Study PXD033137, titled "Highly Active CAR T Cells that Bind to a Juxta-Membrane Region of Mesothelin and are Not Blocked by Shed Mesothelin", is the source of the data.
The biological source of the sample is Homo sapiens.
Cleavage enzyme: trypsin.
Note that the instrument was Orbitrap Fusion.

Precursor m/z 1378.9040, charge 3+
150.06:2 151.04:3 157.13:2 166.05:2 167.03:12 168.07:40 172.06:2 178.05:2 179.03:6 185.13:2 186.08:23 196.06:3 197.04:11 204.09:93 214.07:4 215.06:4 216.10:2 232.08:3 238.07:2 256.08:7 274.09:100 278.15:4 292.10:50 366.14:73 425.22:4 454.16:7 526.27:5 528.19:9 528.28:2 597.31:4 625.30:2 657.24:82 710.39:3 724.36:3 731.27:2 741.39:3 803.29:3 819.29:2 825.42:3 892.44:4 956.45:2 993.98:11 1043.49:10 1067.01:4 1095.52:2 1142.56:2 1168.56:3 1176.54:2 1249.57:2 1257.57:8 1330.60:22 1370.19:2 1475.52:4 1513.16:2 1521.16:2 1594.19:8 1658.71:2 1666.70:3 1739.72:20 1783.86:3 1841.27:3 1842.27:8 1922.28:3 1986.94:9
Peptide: ALSQQN(+2350.83)VSMDLATFMK
ID confidence: 0.90
Calculated mass: 4133.6948 Da | Explained intensity: 78% | Bonds covered: 11 of 15 | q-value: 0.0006 | From protein: Mesothelin (MSLN, Q13421) | Position in protein: 518-533 | Organism: Homo sapiens | Neutral mass: 4133.690 Da
Fragment annotation:
- NeuAc-H2O oxonium, 274.09
- HexNAc oxonium, 204.09
- HexHexNAcNeuAc oxonium, 657.24
- HexHexNAc oxonium, 366.14
- NeuAc oxonium, 292.10
- HexNAc-2H2O oxonium, 168.07
- HexNAc-H2O oxonium, 186.08
- Y1^2, 993.98
- y9, 1043.49
- Hex2HexNAc oxonium, 528.19
- Y1, 1986.94
- Y4^2, 1257.57
- y4, 526.27
- Y0^2, 892.44
- y3, 425.22
- Y1+Fuc^2, 1067.01
- y2, 278.15
- y5, 597.31
- y6, 710.39
- Y0, 1783.86
- b7, 741.39
- y7, 825.42
- b7-NH3, 724.36
- Y2^2, 1095.52
- y10, 1142.56
- y8, 956.45
- internal SQ, 216.10
- b5, 528.28
- Y3^2, 1176.54
- b2, 185.13
- a2, 157.13
- b6-NH3, 625.30